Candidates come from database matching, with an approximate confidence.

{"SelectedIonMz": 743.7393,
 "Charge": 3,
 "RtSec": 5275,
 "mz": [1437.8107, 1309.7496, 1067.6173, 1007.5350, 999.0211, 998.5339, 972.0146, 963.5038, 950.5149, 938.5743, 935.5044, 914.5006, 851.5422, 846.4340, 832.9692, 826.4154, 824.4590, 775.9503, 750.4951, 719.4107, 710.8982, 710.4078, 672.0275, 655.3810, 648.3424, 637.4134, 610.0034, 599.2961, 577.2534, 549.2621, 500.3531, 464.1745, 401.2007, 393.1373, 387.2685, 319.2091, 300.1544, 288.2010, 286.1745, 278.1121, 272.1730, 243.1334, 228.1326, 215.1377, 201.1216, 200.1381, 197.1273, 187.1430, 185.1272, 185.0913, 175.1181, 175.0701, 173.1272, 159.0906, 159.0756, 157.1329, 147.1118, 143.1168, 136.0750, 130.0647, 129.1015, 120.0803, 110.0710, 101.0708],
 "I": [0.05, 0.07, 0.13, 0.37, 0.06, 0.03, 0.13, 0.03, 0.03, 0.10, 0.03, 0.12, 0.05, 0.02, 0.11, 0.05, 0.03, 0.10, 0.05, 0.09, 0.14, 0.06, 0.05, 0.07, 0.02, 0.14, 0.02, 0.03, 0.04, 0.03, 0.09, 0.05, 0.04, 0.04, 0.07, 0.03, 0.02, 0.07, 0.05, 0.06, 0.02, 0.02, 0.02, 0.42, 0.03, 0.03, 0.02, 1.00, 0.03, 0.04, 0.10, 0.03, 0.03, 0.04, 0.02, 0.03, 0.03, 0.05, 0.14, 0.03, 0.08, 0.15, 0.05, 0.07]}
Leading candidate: TLADYDIQK(+114.04)ESTLHLVLR [very likely]
PTMs: a diglycine remnant of ubiquitin on K9
Formula: C98H161N27O32
Theoretical neutral mass: 2228.1801 Da
Bond coverage: 15 of 17
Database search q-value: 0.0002
Neutral mass: 2228.196 Da
Fragment ions: 101.0708 -> Q immonium; 110.0710 -> H immonium; 136.0750 -> Y immonium; 157.1329 -> int. LA-CO; 175.1181 -> y1; 185.1272 -> int. LA; 187.1430 -> a2; 197.1273 -> b2-H2O; 215.1377 -> b2; 286.1745 -> b3; 288.2010 -> y2; 300.1544 -> int. LAD; 319.2091 -> y5++; 387.2685 -> y3; 401.2007 -> b4; 500.3531 -> y4; 637.4134 -> y5; 655.3810 -> y10++; 710.4078 -> y11-H2O++; 710.8982 -> y11-NH3++; 719.4107 -> y11++; 750.4951 -> y6; 775.9503 -> y12++; 824.4590 -> y13-H2O++; 851.5422 -> y7; 938.5743 -> y8; 963.5038 -> y15-H2O++; 999.0211 -> y16-H2O++; 1067.6173 -> y9; 1309.7496 -> y10; 1437.8107 -> y11

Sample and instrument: Species of origin: Arabidopsis thaliana. Sample conditions: material: seedling; treatment: dexamethasone (DEX); dose: 10 uM; time: 6 h; medium: Murashige and Skoog medium; extract: ubiquitin remnant (K-ε-GG) peptide immunoprecipitation. Digestion enzyme: trypsin. How were the spectra acquired? On Q Exactive Plus, using HCD.